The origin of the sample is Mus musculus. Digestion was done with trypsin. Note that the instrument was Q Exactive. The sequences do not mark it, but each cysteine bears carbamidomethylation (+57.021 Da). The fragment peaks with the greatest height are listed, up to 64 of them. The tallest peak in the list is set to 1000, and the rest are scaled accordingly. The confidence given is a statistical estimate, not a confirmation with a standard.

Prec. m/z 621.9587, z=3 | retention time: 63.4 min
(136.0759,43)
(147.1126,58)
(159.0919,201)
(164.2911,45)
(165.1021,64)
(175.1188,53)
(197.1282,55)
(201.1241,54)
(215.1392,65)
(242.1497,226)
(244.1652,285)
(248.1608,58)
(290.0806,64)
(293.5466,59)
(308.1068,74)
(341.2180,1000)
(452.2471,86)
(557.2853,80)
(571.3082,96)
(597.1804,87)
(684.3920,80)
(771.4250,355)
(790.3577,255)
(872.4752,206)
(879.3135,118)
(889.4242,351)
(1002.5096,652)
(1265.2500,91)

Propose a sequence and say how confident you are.
FCCEPAGGLTSLTEPPK (99%)

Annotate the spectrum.
y1 147.1126
internal LT-18 197.1282
internal SL 201.1241
internal LT 215.1392
y2 244.1652
internal CE 290.0806
b2 308.1068
y3 341.2180
y4-18 452.2471
y5 571.3082
b4 597.1804
y6 684.3920
y7 771.4250
y8 872.4752
b8 879.3135

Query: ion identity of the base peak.
m/z 341.2180: y3, the last 3 residues (PPK), charge 1+.